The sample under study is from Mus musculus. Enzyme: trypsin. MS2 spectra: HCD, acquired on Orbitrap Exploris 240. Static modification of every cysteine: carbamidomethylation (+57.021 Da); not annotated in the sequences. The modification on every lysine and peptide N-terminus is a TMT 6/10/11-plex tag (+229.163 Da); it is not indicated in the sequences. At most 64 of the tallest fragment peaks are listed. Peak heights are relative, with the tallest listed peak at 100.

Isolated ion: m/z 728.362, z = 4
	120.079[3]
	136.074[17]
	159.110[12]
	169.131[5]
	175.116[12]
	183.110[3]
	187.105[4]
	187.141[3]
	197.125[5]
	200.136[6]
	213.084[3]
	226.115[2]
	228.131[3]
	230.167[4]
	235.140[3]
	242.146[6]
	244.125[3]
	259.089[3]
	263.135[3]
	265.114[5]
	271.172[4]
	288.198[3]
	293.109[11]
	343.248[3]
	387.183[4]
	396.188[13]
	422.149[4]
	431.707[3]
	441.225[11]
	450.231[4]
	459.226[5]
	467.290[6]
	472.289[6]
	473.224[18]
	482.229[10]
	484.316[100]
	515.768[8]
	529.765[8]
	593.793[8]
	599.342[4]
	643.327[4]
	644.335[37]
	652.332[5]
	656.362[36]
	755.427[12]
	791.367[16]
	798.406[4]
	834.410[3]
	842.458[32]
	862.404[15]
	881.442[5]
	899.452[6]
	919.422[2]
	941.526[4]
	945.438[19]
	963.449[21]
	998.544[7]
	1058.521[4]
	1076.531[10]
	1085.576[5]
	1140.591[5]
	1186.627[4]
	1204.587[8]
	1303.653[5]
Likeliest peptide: LEGDM(+15.99)ATIQVYEETSGVSVGDPVLR
Posterior probability: 0.99
PTMs: oxidation on M5 | Formula: C122[13C]4H205N30[15N]O45S | Cleavages seen: 20 of 24 | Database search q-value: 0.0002 | Protein's organism: Mus musculus | Order taken from the database: G3-D4, Y11-E13, P22-V23
Assignments:
	120.079[3] ?
	136.074[17] imm. Y
	159.110[12] int VS-CO
	169.131[5] int PV-CO
	175.116[12] y1+
	183.110[3] ?
	187.105[4] int VS
	187.141[3] ?
	197.125[5] int PV
	200.136[6] int QV-CO
	213.084[3] int DP
	226.115[2] int SGV-H2O
	228.131[3] int QV
	230.167[4] intact tag
	235.140[3] int VY-CO
	242.146[6] int IQ
	244.125[3] int SGV
	259.089[3] int EE
	263.135[3] int VY
	265.114[5] int YE-CO
	271.172[4] y2-NH3+
	288.198[3] y2+
	293.109[11] int YE
	343.248[3] b1+
	387.183[4] ?
	396.188[13] ?
	422.149[4] int YEE
	431.707[3] ?
	441.225[11] ?
	450.231[4] ?
	459.226[5] ?
	467.290[6] y4-NH3+
	472.289[6] b2+
	473.224[18] ?
	482.229[10] ?
	484.316[100] y4+
	515.768[8] ?
	529.765[8] ?
	593.793[8] ?
	599.342[4] y5+
	643.327[4] ?
	644.335[37] b4+
	652.332[5] ?
	656.362[36] y6+
	755.427[12] y7+
	791.367[16] b5+
	798.406[4] b6-CH4SO+
	834.410[3] a6+
	842.458[32] y8+
	862.404[15] b6+
	881.442[5] ?
	899.452[6] b7-CH4SO+
	919.422[2] ?
	941.526[4] y9+
	945.438[19] b7-H2O+
	963.449[21] b7+
	998.544[7] y10+
	1058.521[4] b8-H2O+
	1076.531[10] b8+
	1085.576[5] y11+
	1140.591[5] b9-CH4SO+
	1186.627[4] y12+
	1204.587[8] b9+
	1303.653[5] b10+